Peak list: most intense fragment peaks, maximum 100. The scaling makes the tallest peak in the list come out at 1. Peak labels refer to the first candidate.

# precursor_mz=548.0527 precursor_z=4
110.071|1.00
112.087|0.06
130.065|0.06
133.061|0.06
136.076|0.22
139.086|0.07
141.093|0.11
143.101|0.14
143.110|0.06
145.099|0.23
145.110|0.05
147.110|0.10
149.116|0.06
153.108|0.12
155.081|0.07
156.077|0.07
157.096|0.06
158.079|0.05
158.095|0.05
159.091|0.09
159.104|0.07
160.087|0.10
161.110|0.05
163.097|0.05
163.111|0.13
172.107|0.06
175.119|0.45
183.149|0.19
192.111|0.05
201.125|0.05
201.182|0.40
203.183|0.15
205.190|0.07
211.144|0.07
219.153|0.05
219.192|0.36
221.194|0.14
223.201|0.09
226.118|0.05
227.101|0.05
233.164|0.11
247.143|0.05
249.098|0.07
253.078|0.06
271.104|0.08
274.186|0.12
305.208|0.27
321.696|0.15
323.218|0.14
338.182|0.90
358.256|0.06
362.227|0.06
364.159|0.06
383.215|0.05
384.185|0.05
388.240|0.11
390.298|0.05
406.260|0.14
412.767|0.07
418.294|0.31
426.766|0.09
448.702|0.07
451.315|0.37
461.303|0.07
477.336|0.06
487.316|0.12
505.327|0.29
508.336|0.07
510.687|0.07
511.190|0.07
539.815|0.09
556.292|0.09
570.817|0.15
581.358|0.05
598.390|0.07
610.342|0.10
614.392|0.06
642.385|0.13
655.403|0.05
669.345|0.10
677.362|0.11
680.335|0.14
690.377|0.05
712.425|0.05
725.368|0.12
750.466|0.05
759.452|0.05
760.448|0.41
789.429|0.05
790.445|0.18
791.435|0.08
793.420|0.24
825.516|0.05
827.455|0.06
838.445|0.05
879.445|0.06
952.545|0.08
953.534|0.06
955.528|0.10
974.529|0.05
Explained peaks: 451.315 [y1 +K[iTRAQ8plex]], 598.390 [y2 +F], 712.425 [y3 +N], 827.455 [y4 +D], 974.529 [y5 +F], 556.292 [y6 2+ +H], 669.345 [y8 2+ +PE], 406.260 [b1 +[iTRAQ8plex]-T], 505.327 [b2 +V], 642.385 [b3 +H], 321.696 [b3 2+], 426.766 [b5 2+ +PL], 539.815 [b7 2+ +PE], 581.358 [y2-NH3], 487.316 [b2-H2O], 477.336 [a2], 614.392 [a3], 364.159 [int PEH], 110.071 [Imm-H]
Match: [iTRAQ8plex]-TVHPLPEHFDNFK[iTRAQ8plex] (confidence 0.99)
Mods: an iTRAQ 8-plex tag on the N-terminus and an iTRAQ 8-plex tag on K13 | Elemental formula: C88[13C]14H153N25[15N]2O26 | Theoretical neutral mass: 2188.1890 Da | Mass error: -3.4 ppm | Explained intensity: 24% | Bond coverage: 10 of 12 | From protein: Poly(A)-specific ribonuclease (C7M84_008420, A0A3R7MTQ4) | Protein's organism: Penaeus vannamei | Precursor neutral mass: 2188.182 Da | Residues the ladder does not order: P4-L5, P6-E7

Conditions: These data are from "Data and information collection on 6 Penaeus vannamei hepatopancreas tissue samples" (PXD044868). Derived from Penaeus vannamei. Experimental condition: material: hepatopancreas; treatment: white spot syndrome virus infection; time: 12 h post infection. The sample was digested using trypsin. Spectra from Q Exactive HF.